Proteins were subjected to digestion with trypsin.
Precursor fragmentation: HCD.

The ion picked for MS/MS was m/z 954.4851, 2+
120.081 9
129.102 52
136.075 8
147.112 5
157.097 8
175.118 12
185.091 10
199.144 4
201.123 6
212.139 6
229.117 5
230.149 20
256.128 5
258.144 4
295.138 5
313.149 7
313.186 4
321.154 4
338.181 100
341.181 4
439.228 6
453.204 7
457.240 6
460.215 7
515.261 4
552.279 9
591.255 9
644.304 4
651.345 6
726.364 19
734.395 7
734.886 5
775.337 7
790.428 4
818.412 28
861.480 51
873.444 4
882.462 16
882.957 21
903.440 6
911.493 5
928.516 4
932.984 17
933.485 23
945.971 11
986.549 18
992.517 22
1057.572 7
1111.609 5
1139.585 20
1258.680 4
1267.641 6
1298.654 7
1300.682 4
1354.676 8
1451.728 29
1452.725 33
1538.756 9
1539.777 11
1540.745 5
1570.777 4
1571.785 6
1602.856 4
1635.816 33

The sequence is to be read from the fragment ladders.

The precursor at m/z 954.4851 with charge 2+ has a neutral mass of 1906.956 Da.

From the C-terminus, the y series, with water plus one proton (19.018) as its origin:
y1 175.118: +156.100 = R
y2 338.181: +163.063 = Y
y3 453.204: +115.023 = D
y4 552.279: +99.075 = V
y5 651.345: +99.066 = V
y7 861.480: +210.135 = maybe L/I + P; order not shown
y8 992.517: +131.037 = M
y9 1139.585: +147.068 = F
y10 1267.641: +128.056 = Q
y11 1354.676: +87.035 = S
y12 1451.728: +97.052 = P
y13 1538.756: +87.028 = S
y14 1635.816: +97.060 = P
Step from the last y ion to MH+: 272.15 = a gap of unknown composition

b series, read from the N-terminus, beginning at a proton (1.007):
b(n) 457.240: +456.233 = a gap of unknown composition
b(n) 1570.777: +1113.537 = a gap of unknown composition
Mass difference, last b ion to MH+ minus H2O: 319.18 = maybe R + Y; order not shown

Result: <gap 272.15>PSPSQFM<gap 210.135>VVDYR, incomplete where a mass is shown.

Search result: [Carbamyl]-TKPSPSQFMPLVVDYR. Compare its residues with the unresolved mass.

The gap of 272.15 is [Carbamyl]-TK, calculated 272.148.
The gap of 210.135 is PL, calculated 210.137.
Peptide mass: 1906.961 Da (calculated).

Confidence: 99%
Peak labels: y2 at 338.181, y7 at 861.480, y14 at 1635.816, y12 M+1 at 1452.725, y12 at 1451.728, y14^2 at 818.412, y8 at 992.517, y15^2 M+1 at 882.957, y9 at 1139.585, y12^2 at 726.364, y15^2 at 882.462, y1 at 175.118, prec-NH3^2 at 945.971, internal PS at 185.091, y13 at 1538.756, y4 at 552.279, internal PSQFM at 591.255, imm(F) at 120.081, imm(Y) at 136.075, y11 at 1354.676, internal PS-CO at 157.097, internal PSQ at 313.149, y3 at 453.204, internal PSQF at 460.215, y10 at 1267.641, b4-H2O at 439.228, b14 M+1 at 1571.785, y5 at 651.345, b4 at 457.240, internal PSQ-H2O at 295.138, b2-NH3 at 256.128, internal PSPSQF at 644.304, b14 at 1570.777, internal KPS at 313.186, y2-NH3 at 321.154, internal VV at 199.144, y15-H2O^2 at 873.444